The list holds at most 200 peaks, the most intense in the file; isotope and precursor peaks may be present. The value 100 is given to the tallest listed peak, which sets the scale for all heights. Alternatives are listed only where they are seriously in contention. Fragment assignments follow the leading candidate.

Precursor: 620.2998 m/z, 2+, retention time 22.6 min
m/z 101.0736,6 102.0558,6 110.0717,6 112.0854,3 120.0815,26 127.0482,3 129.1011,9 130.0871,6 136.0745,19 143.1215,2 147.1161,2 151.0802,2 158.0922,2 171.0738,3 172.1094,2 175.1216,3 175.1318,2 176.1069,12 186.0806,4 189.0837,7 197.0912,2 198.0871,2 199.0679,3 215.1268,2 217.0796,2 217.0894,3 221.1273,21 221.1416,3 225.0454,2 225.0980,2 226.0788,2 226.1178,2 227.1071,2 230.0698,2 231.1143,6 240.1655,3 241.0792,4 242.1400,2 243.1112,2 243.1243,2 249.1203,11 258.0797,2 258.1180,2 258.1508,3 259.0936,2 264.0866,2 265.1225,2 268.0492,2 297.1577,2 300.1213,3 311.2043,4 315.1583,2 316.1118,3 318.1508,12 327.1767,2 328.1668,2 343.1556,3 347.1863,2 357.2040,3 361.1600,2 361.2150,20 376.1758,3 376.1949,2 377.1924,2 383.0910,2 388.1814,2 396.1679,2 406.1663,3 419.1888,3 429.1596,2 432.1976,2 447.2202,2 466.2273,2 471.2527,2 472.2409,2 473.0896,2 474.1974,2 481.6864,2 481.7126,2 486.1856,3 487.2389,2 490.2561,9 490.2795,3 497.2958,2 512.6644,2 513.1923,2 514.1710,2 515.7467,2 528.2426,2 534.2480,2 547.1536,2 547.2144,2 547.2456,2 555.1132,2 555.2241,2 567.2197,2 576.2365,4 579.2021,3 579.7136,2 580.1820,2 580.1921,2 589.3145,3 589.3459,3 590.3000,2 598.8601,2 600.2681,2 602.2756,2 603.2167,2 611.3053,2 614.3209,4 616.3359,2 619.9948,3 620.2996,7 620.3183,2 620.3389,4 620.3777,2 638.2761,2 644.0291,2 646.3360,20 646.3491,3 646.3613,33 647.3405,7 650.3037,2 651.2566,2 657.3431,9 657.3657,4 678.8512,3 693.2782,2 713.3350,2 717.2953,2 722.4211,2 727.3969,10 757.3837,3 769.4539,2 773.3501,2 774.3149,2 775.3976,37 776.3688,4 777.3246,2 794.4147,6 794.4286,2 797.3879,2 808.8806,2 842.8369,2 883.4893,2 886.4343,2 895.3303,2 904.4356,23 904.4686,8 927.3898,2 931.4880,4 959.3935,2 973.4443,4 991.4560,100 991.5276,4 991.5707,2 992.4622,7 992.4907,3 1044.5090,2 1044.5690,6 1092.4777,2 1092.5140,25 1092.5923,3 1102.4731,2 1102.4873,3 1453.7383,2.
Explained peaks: {"175.1216": "y1", "361.2150": "y3", "490.2561": "y4", "646.3491": "y6", "775.3976": "y7", "904.4356": "y8", "991.4560": "y9", "1092.5140": "y10", "249.1203": "b2", "651.2566": "b6", "158.0922": "y1-17", "472.2409": "y4-18", "757.3837": "y7-18", "886.4343": "y8-18", "973.4443": "y9-18", "487.2389": "y9-18^2", "231.1143": "b2-18", "318.1508": "b3-18", "576.2365": "b5-18", "221.1273": "a2", "217.0796": "internal SE", "241.0792": "internal EE-18", "259.0936": "internal EE", "316.1118": "internal EEG", "102.0558": "immonium E", "112.0854": "immonium R-17", "120.0815": "immonium F", "992.4622": "y9 13C"}
Proposed sequence: FTSEEGVESVR
Estimated confidence: 99%
Close rivals: none in contention
Molecular formula: C52H82N14O21; Monoisotopic mass: 1238.5779 Da; Precursor error: +5.8 ppm; Share of listed intensity explained: 42%; Bonds covered: 9 of 10; Precursor neutral mass: 1238.585 Da; Residues the ladder does not order: S9-V10

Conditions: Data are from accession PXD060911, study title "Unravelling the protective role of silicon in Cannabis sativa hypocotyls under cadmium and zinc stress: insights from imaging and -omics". Source species: Cannabis sativa. Sample details: material: hypocotyl; treatment: cadmium + silicon. The protein sample was treated with trypsin for digestion. Precursors were fragmented using CID; instrument: TripleTOF 6600.